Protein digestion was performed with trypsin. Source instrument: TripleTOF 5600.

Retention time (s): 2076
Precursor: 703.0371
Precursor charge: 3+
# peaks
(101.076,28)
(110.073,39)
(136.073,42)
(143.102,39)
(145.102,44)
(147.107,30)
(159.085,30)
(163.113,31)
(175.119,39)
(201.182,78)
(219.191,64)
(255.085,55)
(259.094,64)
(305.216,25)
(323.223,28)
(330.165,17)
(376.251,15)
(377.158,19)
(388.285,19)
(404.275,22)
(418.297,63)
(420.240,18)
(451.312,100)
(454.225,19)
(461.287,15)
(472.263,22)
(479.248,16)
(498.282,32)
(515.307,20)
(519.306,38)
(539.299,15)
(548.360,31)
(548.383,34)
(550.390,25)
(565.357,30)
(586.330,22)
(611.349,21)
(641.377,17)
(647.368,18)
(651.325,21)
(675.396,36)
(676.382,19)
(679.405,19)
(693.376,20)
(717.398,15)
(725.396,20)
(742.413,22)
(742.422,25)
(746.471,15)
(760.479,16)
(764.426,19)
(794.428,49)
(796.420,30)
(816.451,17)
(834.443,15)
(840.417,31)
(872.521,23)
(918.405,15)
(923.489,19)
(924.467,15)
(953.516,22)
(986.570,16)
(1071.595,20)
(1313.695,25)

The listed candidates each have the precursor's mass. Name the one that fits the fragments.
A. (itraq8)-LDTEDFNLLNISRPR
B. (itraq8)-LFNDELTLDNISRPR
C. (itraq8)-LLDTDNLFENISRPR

The answer is B. The number of matched b and y ions is 4 for A, 10 for B and 4 for C.

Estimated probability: 0.99
Peak labels: y1 = 175.119 | internal TLD = 330.165 | b1 = 418.297 | y4-NH3 = 498.282 | y4 = 515.307 | b2 = 565.357 | b3 = 679.405 | y6-NH3 = 725.396 | y6 = 742.422 | b4 = 794.428 | y7-NH3 = 840.417 | b5 = 923.489 | y8-NH3 = 953.516 | y9 = 1071.595 | y11 = 1313.695